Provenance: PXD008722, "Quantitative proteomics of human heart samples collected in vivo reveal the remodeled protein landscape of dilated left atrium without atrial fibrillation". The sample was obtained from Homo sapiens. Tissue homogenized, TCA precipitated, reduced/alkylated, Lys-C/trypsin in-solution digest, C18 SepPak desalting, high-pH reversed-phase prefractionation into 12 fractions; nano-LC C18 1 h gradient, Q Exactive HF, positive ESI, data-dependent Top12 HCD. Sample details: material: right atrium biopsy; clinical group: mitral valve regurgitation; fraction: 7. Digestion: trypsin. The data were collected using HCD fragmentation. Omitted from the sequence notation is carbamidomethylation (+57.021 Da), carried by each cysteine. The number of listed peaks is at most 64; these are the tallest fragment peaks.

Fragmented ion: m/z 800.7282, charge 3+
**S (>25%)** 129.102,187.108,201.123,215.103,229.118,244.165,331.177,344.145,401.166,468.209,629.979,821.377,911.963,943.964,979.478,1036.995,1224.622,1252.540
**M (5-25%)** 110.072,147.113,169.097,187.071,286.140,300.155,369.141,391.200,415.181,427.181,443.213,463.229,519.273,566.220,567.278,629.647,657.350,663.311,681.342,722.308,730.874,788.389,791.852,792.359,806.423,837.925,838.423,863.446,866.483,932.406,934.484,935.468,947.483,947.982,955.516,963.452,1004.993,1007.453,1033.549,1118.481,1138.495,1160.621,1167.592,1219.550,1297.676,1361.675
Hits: {"VDIDAPDVDVHGPDWHLKM(+15.99)PK": 0.99}
Elemental formula: C107H162N28O33S | Theoretical neutral mass: 2399.1580 Da | Error: +2.0 ppm | Backbone bonds with an ion: 14 of 20 | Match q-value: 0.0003 | Taxon: Homo sapiens
Matched peaks: 943.964 -> y16^2; 215.103 -> b2; 911.963 -> y16-CH4SO^2; 979.478 -> y17^2; 1036.995 -> y18^2; 187.108 -> a2; 1224.622 -> y10; 129.102 -> y1-H2O; 344.145 -> internal DID; 244.165 -> y2; 427.181 -> internal PDVD; 110.072 -> imm(H); 443.213 -> b4; 730.874 -> y12^2; 947.982 -> y17-CH4SO^2 13C; 415.181 -> internal DIDA; 1004.993 -> y18-CH4SO^2; 838.423 -> y14^2 13C; 147.113 -> y1; 1361.675 -> y11; 391.200 -> y3; 663.311 -> internal PDVDVH; 1160.621 -> y10-CH4SO; 947.483 -> y17-CH4SO^2; 681.342 -> y11^2; 837.925 -> y14^2; 788.389 -> y13^2; 1167.592 -> y9; 1297.676 -> y11-CH4SO; 955.516 -> y7; 300.155 -> internal IDA